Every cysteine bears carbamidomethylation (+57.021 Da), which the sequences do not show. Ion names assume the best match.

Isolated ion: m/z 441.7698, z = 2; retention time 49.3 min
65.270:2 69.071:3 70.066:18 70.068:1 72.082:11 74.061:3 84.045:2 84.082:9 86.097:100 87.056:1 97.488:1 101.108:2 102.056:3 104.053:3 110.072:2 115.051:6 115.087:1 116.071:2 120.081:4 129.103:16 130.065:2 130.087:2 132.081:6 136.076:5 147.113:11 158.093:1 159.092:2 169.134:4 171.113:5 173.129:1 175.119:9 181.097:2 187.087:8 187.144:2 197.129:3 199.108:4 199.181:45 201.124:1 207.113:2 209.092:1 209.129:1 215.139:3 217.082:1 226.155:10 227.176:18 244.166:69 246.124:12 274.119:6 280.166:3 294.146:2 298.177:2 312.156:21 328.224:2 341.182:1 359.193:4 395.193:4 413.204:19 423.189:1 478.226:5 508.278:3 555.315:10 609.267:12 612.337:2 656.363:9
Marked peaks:
mz,ion
147.113,y1
244.166,y2
359.193,y3
555.315,y5
656.363,y6
227.176,b2
328.224,b3
129.103,y1-H2O
130.087,y1-NH3
226.155,y2-H2O
341.182,y3-H2O
199.181,a2
169.134,internal PV-CO
171.113,internal TP-CO
181.097,internal TP-H2O
187.144,internal IT-CO
197.129,internal PV
199.108,internal TP
215.139,internal IT
280.166,internal TPV-H2O
298.177,internal TPV
312.156,internal PVD
413.204,internal TPVD
70.066,imm(P)
72.082,imm(V)
74.061,imm(T)
84.082,imm(K-NH3)
86.097,imm(L/I)
101.108,imm(K)
Potential peptides:
- IITPVDPK - fairly confident, 95%
Modified residues: none; Precursor mass error: +3.2 ppm; Cleavages seen: 5 of 7; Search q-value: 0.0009

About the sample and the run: Experimental condition: organism: Montipora capitata; material: coral tissue and skeletal matrix. Digest: trypsin. Measured on Q Exactive (HCD).